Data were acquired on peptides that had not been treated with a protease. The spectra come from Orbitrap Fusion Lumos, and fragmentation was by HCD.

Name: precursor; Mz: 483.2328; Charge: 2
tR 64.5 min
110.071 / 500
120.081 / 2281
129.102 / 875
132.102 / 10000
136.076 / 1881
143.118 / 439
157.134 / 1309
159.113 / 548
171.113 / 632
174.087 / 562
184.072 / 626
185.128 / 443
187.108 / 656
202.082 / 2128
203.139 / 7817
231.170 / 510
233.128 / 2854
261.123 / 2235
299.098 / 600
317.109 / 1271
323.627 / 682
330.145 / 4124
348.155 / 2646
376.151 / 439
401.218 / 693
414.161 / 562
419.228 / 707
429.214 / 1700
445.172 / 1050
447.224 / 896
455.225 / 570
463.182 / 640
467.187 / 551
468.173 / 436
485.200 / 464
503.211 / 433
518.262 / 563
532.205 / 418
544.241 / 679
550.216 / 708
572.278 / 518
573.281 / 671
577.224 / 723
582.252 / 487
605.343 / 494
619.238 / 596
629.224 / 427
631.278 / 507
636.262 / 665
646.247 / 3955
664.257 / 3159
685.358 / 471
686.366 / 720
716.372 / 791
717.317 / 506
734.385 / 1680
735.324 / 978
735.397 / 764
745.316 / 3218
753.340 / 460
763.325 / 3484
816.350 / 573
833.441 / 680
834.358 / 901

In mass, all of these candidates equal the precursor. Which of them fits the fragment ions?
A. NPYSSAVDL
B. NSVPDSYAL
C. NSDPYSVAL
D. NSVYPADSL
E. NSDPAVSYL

Option C. Matched b and y ions: 2 for A, 5 for B, 9 for C, 3 for D and 6 for E.

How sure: 99%
Fragment matches: 132.102 is y1, 136.076 is immonium Y, 143.118 is VA-28 internal, 159.113 is SV-28 internal, 171.113 is VA internal, 174.087 is a2, 184.072 is b2-18, 185.128 is y2-18, 187.108 is SV internal, 202.082 is b2, 203.139 is y2, 233.128 is PY-28 internal, 261.123 is PY internal, 299.098 is b3-18, 317.109 is b3, 330.145 is PYS-18 internal, 348.155 is PYS internal, 376.151 is DPY internal, 414.161 is b4, 447.224 is PYSV internal, 463.182 is SDPY internal, 518.262 is PYSVA internal, 577.224 is b5, 636.262 is a6, 646.247 is b6-18, 664.257 is b6, 745.316 is b7-18, 763.325 is b7, 816.350 is b8-18, 834.358 is b8